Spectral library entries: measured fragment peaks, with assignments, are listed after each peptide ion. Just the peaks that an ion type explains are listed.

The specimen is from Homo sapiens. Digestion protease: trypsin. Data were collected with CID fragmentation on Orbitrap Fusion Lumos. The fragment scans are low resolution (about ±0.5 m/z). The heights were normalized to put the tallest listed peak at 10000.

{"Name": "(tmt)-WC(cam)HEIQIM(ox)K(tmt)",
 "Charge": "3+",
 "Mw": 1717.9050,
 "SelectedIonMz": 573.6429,
 "peaks": {"318.80": [399, "y_3^2+"], "357.22": [744, "b_3^2+"], "373.96": [1005, "y_4-H2O^2+"], "376.37": [1735, "y_1"], "382.82": [388, "y_4^2+"], "421.80": [5332, "b_4^2+"], "439.34": [363, "y_5^2+"], "478.37": [3977, "b_5^2+"], "523.38": [3140, "y_2"], "524.36": [243, "y_2 13C"], "542.29": [10000, "b_6^2+"], "567.90": [1187, "prec-H2O^3+"], "598.92": [1987, "b_7^2+"], "636.46": [3018, "y_3"], "637.51": [237, "y_3 13C"], "672.49": [991, "b_8^2+"], "713.40": [933, "b_3"], "747.51": [338, "y_4-NH3"], "764.52": [2231, "y_4"], "765.53": [277, "y_4 13C"], "842.45": [1207, "b_4"], "877.60": [502, "y_5"], "955.53": [1328, "b_5"], "1083.59": [301, "b_6"]}}
Confidence: high, 99%